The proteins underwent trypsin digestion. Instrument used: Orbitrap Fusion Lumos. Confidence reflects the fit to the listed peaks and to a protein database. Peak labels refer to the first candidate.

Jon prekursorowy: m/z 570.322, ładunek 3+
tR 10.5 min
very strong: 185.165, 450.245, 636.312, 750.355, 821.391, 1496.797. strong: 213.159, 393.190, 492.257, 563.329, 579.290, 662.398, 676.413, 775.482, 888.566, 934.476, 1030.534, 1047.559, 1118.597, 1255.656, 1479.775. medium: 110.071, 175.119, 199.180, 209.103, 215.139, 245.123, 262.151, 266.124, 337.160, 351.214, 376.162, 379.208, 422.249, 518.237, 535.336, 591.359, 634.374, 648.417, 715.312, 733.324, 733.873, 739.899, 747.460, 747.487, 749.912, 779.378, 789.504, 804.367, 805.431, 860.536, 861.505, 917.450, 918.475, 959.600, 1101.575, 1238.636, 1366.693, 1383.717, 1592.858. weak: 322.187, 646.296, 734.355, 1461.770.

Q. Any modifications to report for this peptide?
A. No.

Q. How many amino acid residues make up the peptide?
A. Residues: 17.

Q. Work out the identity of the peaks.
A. 185.17 is a2 | 750.36 is y7 | 821.39 is y8 | 636.31 is y6 | 1496.80 is y15 | 934.48 is y9 | 1047.56 is y10 | 213.16 is b2 | 775.48 is b8 | 1118.60 is y11 | 393.19 is y3 | 492.26 is y4 | 1479.78 is y15-NH3 | 662.40 is b7 | 579.29 is y5 | 888.57 is b9 | 1255.66 is y12 | 1030.53 is y10-NH3 | 959.60 is b10 | 337.16 is internal-GAHA | 804.37 is y8-NH3 | 379.21 is internal-LGAH | 110.07 is immonium H | 1101.58 is y11-NH3 | 917.45 is y9-NH3 | 1592.86 is y16-NH3 | 1238.64 is y12-NH3 | 262.15 is y2 | 175.12 is y1 | 1383.72 is y14 | 209.10 is internal-AH | 1366.69 is y14-NH3 | 266.12 is internal-GAH | 733.32 is y7-NH3 | 591.36 is b6 | 747.49 is a8 | 376.16 is y3-NH3 | 739.90 is y15-H2O++ | 245.12 is y2-NH3 | 322.19 is internal-HAL

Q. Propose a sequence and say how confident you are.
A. {"VLLGAHALLANGSVMSR": "99%"}